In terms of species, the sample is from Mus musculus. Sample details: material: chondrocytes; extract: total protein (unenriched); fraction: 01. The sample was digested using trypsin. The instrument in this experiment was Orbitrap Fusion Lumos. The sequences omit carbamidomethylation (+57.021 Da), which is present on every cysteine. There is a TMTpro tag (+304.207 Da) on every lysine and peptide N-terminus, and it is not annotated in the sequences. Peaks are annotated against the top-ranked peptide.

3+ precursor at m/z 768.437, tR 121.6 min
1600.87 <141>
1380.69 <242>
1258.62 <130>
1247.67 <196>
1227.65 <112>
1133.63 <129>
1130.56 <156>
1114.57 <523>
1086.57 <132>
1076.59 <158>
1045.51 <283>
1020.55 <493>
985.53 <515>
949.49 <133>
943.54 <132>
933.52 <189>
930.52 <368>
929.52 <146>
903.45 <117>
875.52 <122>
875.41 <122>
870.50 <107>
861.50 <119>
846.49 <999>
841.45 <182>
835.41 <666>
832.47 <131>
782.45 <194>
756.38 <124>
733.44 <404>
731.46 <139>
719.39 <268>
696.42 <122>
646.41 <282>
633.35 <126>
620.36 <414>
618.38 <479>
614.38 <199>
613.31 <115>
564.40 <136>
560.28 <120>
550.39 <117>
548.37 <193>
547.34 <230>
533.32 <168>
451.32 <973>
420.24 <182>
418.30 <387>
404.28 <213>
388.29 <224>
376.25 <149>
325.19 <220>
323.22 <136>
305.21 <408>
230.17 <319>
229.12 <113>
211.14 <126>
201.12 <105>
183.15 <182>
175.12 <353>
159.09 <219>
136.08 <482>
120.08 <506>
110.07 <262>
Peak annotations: 175.12 -> y1 +R, 719.39 -> y6, 832.47 -> y7 +I, 933.52 -> y8 +T, 1020.55 -> y9 +S, 1133.63 -> y10 +L, 1247.67 -> y11 +N, 418.30 -> b1 +L, 547.34 -> b2 +E, 618.38 -> b3 +A, 731.46 -> b4 +I, 846.49 -> b5 +D, 943.54 -> b6 +P, 325.19 -> int PLN, 305.21 -> intact tag
Shortlist:
- LEAIDPLNLSTICVATIR, 99%
Mods: only the fixed ones | Calculated monoisotopic mass: 2302.2891 Da | Intensity explained: 29% | Cleavages seen: 13 of 17 | Protein: MBT domain-containing protein 1 (Mbtd1, Q6P5G3) | Location: 393-410 | Protein's organism: Mus musculus | Order taken from the database: C13-I17